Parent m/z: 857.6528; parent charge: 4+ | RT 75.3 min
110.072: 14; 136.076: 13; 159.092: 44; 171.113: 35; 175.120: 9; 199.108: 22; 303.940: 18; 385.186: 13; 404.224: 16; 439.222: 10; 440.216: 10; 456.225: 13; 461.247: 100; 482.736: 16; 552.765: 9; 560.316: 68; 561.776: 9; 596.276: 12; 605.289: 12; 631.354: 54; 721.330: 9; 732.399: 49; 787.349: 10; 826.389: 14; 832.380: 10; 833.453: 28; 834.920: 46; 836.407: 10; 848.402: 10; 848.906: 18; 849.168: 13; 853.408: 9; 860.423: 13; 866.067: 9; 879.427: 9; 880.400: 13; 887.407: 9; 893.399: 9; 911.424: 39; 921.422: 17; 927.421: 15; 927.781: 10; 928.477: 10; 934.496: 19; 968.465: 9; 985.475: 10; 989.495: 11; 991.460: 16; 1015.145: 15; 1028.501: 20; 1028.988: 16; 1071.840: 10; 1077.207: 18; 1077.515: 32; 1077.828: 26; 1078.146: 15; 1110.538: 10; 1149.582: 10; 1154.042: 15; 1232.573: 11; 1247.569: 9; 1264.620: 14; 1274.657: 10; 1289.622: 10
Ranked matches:
1) TPWAAVNHSSASYSNWPGHLDSQTTTAVGSAAR (prob. 90%)
Molecular formula: C148H219N45O50
Monoisotopic mass: 3426.5977 Da
Error: -4.6 ppm
Bond coverage: 20 of 32
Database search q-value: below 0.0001
Species: Mus musculus
Peak labels:
175.120: y1
404.224: y4
461.247: y5
560.316: y6
631.354: y7
732.399: y8
833.453: y9
934.496: y10
1149.582: y12
1264.620: y13
834.920: y17++
1028.501: y20++
1232.573: y24++
991.460: y29+++
1015.145: y30+++
199.108: b2
385.186: b3
456.225: b4
439.222: b8++
482.736: b9++
561.776: b11++
605.289: b12++
787.349: b15++
880.400: b16++
1247.569: b23++
826.389: y17-NH3++
552.765: b11-H2O++
596.276: b12-H2O++
721.330: b14-H2O++
171.113: a2
853.408: precursor-NH3++++
110.072: immonium H
136.076: immonium Y
159.092: immonium W

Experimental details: Sample species: Mus musculus. Experimental condition: genotype: wild type; health: healthy. The proteins had been digested by trypsin. Measured on Q Exactive HF-X (HCD).